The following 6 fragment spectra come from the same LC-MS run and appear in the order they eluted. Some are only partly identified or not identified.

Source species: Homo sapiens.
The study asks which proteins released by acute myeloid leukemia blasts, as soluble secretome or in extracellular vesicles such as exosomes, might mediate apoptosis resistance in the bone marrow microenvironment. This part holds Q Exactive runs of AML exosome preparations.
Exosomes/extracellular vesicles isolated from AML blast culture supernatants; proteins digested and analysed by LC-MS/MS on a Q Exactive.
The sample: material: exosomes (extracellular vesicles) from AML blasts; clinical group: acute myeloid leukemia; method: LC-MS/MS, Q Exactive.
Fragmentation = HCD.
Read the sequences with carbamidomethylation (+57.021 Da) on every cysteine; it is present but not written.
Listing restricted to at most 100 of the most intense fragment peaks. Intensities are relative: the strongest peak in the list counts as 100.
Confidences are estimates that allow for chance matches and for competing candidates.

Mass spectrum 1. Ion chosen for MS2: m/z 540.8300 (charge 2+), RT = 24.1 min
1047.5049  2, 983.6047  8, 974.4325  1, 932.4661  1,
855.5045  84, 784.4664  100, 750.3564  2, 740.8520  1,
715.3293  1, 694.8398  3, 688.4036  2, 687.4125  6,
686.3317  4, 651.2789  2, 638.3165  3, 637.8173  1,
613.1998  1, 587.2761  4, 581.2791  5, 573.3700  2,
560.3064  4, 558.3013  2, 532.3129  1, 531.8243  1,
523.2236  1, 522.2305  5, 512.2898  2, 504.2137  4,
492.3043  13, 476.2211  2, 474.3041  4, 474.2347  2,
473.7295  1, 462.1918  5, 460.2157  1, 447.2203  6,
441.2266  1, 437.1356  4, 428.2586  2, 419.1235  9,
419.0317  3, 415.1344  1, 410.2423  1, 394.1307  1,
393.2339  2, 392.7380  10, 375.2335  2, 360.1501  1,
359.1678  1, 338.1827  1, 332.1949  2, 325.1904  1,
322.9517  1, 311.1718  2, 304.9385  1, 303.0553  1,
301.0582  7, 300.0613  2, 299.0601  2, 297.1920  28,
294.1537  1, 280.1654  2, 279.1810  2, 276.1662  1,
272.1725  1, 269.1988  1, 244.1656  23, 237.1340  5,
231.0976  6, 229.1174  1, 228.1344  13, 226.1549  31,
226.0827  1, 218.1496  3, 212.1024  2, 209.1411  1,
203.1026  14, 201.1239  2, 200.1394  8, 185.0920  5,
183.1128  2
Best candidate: PKAPNVVVTR (0.99)
Identified fragments: 183.11 int. VT-H2O | 200.14 int. KA | 201.12 int. VT | 212.10 int. PN | 226.15 b2 | 269.20 a3 | 276.17 y2 | 279.18 b3-H2O | 280.17 b3-NH3 | 297.19 b3 | 311.17 int. PNV | 375.23 y3 | 392.74 y7²⁺ | 410.24 int. PNVV | 428.26 y8²⁺ | 474.30 y4 | 492.30 y9²⁺ | 531.82 parent-H2O²⁺ | 532.31 parent-NH3²⁺ | 573.37 y5 | 687.41 y6 | 784.47 y7 | 855.50 y8 | 983.60 y9

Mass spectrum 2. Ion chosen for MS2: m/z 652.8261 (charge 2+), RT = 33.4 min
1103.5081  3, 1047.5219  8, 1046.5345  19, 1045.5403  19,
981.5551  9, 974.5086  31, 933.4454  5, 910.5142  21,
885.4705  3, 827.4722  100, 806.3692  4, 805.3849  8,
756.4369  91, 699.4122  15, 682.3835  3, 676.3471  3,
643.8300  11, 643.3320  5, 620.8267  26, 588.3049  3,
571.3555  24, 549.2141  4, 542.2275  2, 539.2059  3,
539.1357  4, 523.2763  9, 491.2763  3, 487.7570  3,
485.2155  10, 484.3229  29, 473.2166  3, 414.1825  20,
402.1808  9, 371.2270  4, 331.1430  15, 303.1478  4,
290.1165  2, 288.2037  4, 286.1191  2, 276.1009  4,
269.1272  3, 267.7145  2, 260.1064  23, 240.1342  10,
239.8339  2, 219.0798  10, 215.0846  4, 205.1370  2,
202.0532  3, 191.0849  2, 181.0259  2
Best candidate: AGMAM[Oxidation]AGQSPVLR (0.99)
Identified fragments: 191.08 int. AM[Oxidation]-CO | 219.08 int. AM[Oxidation] | 260.11 b3 | 276.10 int. M[Oxidation]AG | 288.20 y2 | 290.12 int. AM[Oxidation]A | 303.15 a4 | 331.14 b4 | 414.18 b5-CH4SO | 484.32 y4 | 485.22 b6-CH4SO | 487.76 y9²⁺ | 491.28 y10-CH4SO²⁺ | 523.28 y10²⁺ | 549.21 b6 | 571.36 y5 | 620.83 parent-CH4SO²⁺ | 682.38 y6-NH3 | 699.41 y6 | 756.44 y7 | 827.47 y8 | 910.51 y9-CH4SO | 974.51 y9 | 1045.54 y10 | 1046.53 y10 isotope

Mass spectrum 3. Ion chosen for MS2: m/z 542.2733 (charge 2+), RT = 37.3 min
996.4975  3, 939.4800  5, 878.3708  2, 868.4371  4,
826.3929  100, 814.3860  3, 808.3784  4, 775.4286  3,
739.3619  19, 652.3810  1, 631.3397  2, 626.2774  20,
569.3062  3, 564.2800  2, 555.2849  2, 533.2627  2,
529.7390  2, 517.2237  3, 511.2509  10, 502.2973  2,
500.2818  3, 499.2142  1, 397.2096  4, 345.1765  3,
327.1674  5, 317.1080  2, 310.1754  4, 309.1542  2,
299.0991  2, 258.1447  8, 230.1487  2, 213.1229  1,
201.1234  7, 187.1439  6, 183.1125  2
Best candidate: SGISLDNSYK (0.99)
Identified fragments: 183.11 int. IS-H2O | 201.12 int. IS | 230.15 a3 | 258.14 b3 | 299.10 int. DNS-H2O | 310.18 y2 | 317.11 int. DNS | 327.17 b4-H2O | 345.18 b4 | 397.21 y3 | 511.25 y4 | 533.26 parent-H2O²⁺ | 626.28 y5 | 739.36 y6 | 808.38 y7-H2O | 826.39 y7 | 939.48 y8 | 996.50 y9

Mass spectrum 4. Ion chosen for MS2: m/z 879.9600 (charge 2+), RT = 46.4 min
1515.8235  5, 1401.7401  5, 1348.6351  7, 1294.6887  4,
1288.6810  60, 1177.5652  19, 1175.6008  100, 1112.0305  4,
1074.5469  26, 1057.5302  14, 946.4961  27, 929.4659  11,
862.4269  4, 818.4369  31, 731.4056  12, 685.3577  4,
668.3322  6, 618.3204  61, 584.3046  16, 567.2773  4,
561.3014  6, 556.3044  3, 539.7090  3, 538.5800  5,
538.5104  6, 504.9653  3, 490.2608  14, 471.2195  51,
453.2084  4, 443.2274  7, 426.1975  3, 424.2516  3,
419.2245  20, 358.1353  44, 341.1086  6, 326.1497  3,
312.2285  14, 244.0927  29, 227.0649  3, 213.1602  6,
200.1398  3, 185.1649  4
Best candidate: NQ[Deamidated]NLLTQQSIGAAGSQK (0.65) or N[Deamidated]QNLLTQQSIGAAGSQK (0.30)
The site of the modification is ambiguous.
Identified fragments (top candidate): 227.06 b2-NH3 | 244.09 b2 | 341.11 b3-NH3 | 358.14 b3 | 419.22 y4 | 443.23 a4 | 453.21 b4-H2O | 471.22 b4 | 490.26 y5 | 561.30 y6 | 567.28 b5-NH3 | 584.30 b5 | 618.32 y7 | 685.36 b6 | 731.41 y8 | 818.44 y9 | 929.47 y10-NH3 | 946.50 y10 | 1057.53 y11-NH3 | 1074.55 y11 | 1175.60 y12 | 1288.68 y13 | 1515.82 y15

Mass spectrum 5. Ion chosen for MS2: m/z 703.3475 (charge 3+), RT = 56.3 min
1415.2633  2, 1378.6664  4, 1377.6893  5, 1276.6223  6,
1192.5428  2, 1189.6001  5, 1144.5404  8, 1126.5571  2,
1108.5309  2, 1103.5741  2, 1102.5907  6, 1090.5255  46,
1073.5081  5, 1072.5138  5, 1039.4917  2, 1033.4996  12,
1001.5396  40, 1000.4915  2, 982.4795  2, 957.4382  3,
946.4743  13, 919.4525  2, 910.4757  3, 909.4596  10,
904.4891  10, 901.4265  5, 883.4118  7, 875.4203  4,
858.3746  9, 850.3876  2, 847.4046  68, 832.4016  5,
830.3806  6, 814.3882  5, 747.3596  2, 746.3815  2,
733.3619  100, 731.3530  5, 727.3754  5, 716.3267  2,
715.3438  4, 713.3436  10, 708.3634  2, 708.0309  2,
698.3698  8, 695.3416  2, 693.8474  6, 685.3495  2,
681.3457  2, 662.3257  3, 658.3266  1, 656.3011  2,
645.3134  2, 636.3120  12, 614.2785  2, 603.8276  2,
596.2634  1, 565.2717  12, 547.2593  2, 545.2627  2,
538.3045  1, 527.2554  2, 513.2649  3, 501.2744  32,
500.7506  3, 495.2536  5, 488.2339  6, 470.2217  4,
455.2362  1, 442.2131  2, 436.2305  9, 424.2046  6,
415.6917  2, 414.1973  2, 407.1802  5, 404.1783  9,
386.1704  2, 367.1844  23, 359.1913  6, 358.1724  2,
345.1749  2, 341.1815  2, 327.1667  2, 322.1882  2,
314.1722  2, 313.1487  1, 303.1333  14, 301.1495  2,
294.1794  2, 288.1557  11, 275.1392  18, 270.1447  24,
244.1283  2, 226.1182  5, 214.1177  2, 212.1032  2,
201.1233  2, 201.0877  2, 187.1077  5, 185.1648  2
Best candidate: SSLAEGSVTSVGSVNPAENFR (0.99)
Identified fragments: 187.11 int. SV | 201.09 int. AE | 201.12 int. SL | 212.10 int. NP | 214.12 int. VN | 226.12 int. GSV-H2O | 244.13 int. GSV | 270.14 b3-H2O | 288.16 b3 | 301.15 int. SVN | 314.17 int. LAE | 322.19 y2 | 341.18 b4-H2O | 345.17 int. GSVT | 358.17 int. GSVN | 359.19 b4 | 367.18 y6²⁺ | 415.69 y7-NH3²⁺ | 424.20 y7²⁺ | 436.23 y3 | 470.22 b5-H2O | 488.23 b5 | 545.26 b6 | 547.26 y4-H2O | 565.27 y4 | 614.28 b7-H2O | 636.31 y5 | 713.34 b8-H2O | 715.34 y6-H2O | 716.33 y6-NH3 | 731.35 b8 | 733.36 y6 | 814.39 b9-H2O | 830.38 y7-NH3 | 832.40 b9 | 847.40 y7 | 875.42 y17²⁺ | 901.43 b10-H2O | 946.47 y8 | 1000.49 b11-H2O | 1033.50 y9 | 1072.51 y10-H2O | 1073.51 y10-NH3 | 1090.53 y10 | 1144.54 b13-H2O | 1189.60 y11 | 1276.62 y12 | 1377.69 y13

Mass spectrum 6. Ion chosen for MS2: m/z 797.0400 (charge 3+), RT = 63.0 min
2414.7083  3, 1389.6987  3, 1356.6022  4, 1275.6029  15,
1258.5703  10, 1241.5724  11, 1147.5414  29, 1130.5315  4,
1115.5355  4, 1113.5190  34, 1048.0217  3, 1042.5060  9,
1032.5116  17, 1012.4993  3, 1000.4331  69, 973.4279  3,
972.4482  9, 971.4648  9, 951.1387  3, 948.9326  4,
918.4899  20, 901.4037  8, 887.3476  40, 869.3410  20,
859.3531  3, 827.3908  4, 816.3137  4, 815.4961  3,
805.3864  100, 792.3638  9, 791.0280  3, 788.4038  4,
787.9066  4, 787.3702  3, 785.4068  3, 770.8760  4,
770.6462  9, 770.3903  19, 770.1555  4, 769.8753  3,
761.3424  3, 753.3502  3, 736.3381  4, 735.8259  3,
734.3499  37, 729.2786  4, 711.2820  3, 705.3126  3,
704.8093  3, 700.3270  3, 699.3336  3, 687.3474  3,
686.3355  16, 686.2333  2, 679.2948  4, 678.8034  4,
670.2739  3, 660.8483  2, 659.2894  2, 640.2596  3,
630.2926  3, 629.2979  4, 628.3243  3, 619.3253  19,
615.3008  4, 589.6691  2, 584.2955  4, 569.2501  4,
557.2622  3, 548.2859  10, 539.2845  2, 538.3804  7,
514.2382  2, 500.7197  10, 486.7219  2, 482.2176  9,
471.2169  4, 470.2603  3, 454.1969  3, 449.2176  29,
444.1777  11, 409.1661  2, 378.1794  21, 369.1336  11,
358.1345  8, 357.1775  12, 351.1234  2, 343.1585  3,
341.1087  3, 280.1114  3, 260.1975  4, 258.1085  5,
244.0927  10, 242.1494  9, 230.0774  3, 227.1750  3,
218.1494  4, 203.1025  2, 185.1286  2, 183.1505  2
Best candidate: ACHLSCSALLQDNIADAVACAK picked at isotope +1 (0.90)
Identified fragments: 185.13 int. AL | 218.15 y2 | 227.18 int. LL | 230.08 int. DN | 242.15 int. LQ | 244.09 int. QD | 258.11 int. ADA | 343.16 int. DNI | 351.12 b3-H2O | 357.18 int. LQD | 358.13 int. QDN | 369.13 b3 | 378.18 y3 | 444.18 b8²⁺ | 449.22 y4 | 470.26 int. LLQD | 471.22 int. LQDN | 482.22 b4 | 500.72 b9²⁺ | 548.29 y5 | 557.26 b10²⁺ | 569.25 b5 | 619.33 y6 | 629.30 y12-H2O²⁺ | 678.80 b12²⁺ | 686.34 y13-NH3²⁺ | 729.28 b6 | 734.35 y7 | 735.83 b13²⁺ | 787.37 y8-H2O | 791.03 parent-NH3³⁺ | 792.36 b14²⁺ | 805.39 y8 | 816.31 b7 | 859.35 a8 | 869.34 b8-H2O | 887.35 b8 | 1000.43 b9 | 1032.51 y10 | 1113.52 b10 | 1147.54 y11 | 1241.57 b11 | 1258.57 y12-NH3 | 1275.60 y12 | 1356.60 b12